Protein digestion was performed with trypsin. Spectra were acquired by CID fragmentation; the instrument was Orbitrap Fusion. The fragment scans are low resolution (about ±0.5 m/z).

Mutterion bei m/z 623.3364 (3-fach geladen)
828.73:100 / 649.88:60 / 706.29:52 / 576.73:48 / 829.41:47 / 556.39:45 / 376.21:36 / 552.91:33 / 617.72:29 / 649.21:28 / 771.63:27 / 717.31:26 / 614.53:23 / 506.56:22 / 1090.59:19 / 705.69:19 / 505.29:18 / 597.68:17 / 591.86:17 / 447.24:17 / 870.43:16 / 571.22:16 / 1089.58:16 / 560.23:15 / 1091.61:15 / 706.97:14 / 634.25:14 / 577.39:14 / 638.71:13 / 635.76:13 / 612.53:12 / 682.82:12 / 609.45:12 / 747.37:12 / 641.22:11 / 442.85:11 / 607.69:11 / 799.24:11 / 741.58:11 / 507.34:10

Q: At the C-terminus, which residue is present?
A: K, that is, lysine.

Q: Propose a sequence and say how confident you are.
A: LVNMLDAVQENQHK[+229.1629] (prob. 99%)

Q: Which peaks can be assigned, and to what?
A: 828.73 = y12 2+; 706.29 = y10 2+; 556.39 = y7 2+; 376.21 = y1; 552.91 = y12 3+; 617.72 = prec-H2O 3+; 649.21 = y9 2+; 771.63 = y11 2+; 614.53 = b11 2+; 591.86 = y8 2+; 571.22 = b5; 641.22 = y3; 442.85 = y5 2+

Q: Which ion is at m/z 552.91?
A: m/z 552.91 is identified as y12 3+, representing the last 12 residues (NMLDAVQENQHK), charge 3+.

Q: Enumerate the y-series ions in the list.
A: y1, y3, y5, y7, y8, y9, y10, y11 and y12.

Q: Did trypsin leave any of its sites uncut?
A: No.